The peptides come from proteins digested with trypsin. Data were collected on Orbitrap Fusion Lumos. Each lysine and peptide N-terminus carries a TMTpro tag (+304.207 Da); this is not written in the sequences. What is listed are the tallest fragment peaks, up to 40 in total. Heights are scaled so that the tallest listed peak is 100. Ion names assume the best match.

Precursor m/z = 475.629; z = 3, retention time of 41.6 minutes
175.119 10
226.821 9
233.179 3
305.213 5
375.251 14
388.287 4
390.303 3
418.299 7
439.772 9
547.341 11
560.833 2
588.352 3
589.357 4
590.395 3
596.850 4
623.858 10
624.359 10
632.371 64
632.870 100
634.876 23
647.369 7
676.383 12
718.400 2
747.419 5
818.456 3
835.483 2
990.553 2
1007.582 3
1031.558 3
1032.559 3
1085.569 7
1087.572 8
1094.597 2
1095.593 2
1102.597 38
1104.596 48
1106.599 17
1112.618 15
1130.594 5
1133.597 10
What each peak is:
175.119: y1
305.213: whole tag
375.251: y4 2+
390.303: a1
418.299: b1
439.772: y5 2+
547.341: b2
590.395: y2-NH3
676.383: b3
747.419: b4
818.456: b5
990.553: y6-NH3
1007.582: y6
Peptide: LEEAAKR
Posterior probability: 99%
Chemical formula: C50[13C]14H111N13[15N]4O18
Calculated monoisotopic mass: 1423.8644 Da
Order not shown by the fragments: none